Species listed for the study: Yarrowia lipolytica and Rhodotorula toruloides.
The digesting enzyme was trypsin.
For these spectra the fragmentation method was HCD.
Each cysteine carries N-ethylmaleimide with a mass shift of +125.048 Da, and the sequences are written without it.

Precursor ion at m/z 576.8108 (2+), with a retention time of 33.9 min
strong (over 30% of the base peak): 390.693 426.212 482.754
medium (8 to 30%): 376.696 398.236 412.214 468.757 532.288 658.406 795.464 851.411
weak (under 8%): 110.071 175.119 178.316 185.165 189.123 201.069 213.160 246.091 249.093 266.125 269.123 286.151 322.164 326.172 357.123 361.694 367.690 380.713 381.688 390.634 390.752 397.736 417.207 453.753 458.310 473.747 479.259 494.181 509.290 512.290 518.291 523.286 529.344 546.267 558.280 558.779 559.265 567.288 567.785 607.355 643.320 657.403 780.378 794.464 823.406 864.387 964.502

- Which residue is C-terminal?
  Alanine, A.

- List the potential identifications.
  ERPYPHAIVA
Probability correct: 0.99

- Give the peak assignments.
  {"110.07": "imm. H", "185.17": "internal IV-CO", "189.12": "y2", "213.16": "internal IV", "269.12": "b2-NH3", "286.15": "b2", "322.16": "b5++", "381.69": "b6-H2O++", "390.69": "b6++", "417.21": "b7-H2O++", "426.21": "b7++", "473.75": "b8-H2O++", "482.75": "b8++", "512.29": "y9++", "523.29": "b9-H2O++", "532.29": "b9++", "546.27": "b4", "607.36": "y6", "643.32": "b5", "780.38": "b6", "851.41": "b7", "964.50": "b8"}

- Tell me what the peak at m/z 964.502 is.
  That peak, m/z 964.502, is b8: the first 8 residues (ERPYPHAI), charge 1+.

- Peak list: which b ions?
  b2, b4, b5, b6, b7, b8 and b9.